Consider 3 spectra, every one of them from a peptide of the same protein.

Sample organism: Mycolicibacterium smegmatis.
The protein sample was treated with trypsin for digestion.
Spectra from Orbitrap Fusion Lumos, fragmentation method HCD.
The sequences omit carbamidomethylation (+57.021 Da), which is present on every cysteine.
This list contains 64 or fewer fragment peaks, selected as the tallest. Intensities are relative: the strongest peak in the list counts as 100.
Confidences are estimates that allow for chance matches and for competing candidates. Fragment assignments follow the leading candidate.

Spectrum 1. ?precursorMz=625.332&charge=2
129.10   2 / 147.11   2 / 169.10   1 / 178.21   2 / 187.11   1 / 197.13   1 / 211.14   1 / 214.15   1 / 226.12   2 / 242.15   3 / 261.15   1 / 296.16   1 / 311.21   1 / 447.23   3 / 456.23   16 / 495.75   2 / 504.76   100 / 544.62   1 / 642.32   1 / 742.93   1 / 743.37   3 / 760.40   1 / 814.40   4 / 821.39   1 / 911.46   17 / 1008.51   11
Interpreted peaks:
147.11,y1
261.15,y3
642.32,y6
743.37,y7
814.40,y8
911.46,y9
456.23,y9++
1008.51,y10
504.76,y10++
242.15,b3
129.10,y1-H2O
187.11,y2-NH3
447.23,y9-H2O++
495.75,y10-H2O++
214.15,a3
169.10,int(PA)
211.14,int(LP)
Proposed peptide: AGLPPATYFAGGK (confident)

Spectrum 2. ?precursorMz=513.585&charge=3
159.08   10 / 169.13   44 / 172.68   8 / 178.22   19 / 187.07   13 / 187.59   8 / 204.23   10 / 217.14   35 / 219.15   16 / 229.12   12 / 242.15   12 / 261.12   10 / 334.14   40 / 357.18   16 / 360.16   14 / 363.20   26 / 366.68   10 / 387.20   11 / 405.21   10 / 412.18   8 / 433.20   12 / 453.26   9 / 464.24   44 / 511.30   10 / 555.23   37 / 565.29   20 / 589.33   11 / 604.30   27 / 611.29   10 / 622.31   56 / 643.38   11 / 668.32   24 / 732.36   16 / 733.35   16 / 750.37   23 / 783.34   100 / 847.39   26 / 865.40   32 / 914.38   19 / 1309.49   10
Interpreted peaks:
363.20,y3
464.24,y4
565.29,y5
622.31,y6
750.37,y7
865.40,y8
187.07,b2
334.14,b3
433.20,b4
604.30,y6-H2O
732.36,y7-H2O
733.35,y7-NH3
366.68,y7-H2O++
847.39,y8-H2O
159.08,a2
405.21,a4
229.12,int(ID)
242.15,int(GAI)
357.18,int(IDQ)
Proposed peptide: ADFVGAIDQGTTSTR (confident)

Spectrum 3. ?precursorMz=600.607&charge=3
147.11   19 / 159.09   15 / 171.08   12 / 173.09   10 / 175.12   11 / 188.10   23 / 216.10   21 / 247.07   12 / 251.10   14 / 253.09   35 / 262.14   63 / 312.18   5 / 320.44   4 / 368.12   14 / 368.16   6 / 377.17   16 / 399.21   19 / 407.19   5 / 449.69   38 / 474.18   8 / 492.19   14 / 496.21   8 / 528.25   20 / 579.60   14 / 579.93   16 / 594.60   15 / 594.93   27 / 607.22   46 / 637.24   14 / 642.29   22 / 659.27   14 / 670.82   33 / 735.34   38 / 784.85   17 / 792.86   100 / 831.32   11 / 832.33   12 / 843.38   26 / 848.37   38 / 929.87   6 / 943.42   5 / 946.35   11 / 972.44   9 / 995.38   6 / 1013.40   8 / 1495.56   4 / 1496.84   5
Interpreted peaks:
175.12,y1
312.18,y2
399.21,y3
528.25,y4
642.29,y5
670.82,y10++
735.34,y11++
792.86,y12++
843.38,y13++
216.10,b2
972.44,b8
188.10,a2
594.60,precursor-H2O+++
594.93,precursor-NH3+++
159.09,imm(W)
Proposed peptide: NTDELRENWNESHR (confident)

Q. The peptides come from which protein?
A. Glycerol kinase (glpK, I7FVN6).

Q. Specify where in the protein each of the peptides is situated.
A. ADFVGAIDQGTTSTR (2-16), AGLPPATYFAGGK (127-139), NTDELRENWNESHR (461-474).

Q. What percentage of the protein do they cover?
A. Residues covered: 42; residues in the protein: 505; coverage: 8%.